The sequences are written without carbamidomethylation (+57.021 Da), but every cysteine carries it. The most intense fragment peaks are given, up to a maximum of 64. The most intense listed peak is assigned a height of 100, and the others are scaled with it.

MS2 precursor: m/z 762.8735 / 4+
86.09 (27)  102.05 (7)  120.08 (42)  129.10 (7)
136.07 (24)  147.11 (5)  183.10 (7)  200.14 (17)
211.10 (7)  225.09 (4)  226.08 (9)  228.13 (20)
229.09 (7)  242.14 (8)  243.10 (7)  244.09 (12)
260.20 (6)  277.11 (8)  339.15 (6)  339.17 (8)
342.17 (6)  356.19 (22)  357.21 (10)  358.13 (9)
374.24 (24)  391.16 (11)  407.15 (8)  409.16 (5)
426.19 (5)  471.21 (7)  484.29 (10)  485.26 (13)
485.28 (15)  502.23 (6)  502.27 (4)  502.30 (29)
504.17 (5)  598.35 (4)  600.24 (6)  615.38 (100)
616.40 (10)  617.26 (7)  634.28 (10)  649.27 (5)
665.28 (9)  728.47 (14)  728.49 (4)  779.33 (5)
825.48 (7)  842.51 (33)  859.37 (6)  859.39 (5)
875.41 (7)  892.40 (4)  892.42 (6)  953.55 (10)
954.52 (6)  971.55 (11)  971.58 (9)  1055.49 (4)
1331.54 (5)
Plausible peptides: {"LNNEYLELNYKEDEYFENIIQNLK": 0.90}
Mods: none | Chemical formula: C138H206N32O46 | Mass error: -3.8 ppm | Intensity explained: 53% | Bonds covered: 11 of 23 | Protein: Neprilysin (MME, P08473)
Fragment ions:
m/z 200.14: a2+
m/z 211.10: b2-NH3+
m/z 228.13: b2+
m/z 244.09: internal NE
m/z 260.20: y2+
m/z 342.17: b3+
m/z 357.21: y3-NH3+
m/z 374.24: y3+
m/z 391.16: internal FEN
m/z 471.21: b4+
m/z 485.28: y4-NH3+
m/z 502.30: y4+
m/z 598.35: y5-NH3+
m/z 615.38: y5+
m/z 617.26: b5-NH3+
m/z 634.28: b5+
m/z 728.47: y6+
m/z 825.48: y7-NH3+
m/z 842.51: y7+
m/z 859.39: b7-NH3+
m/z 875.41: b14-H2O++
m/z 953.55: y8-H2O+
m/z 954.52: y8-NH3+
m/z 971.55: y8+

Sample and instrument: Sample from Homo sapiens. Protein digestion was performed with trypsin. Instrument for these spectra: TripleTOF 5600.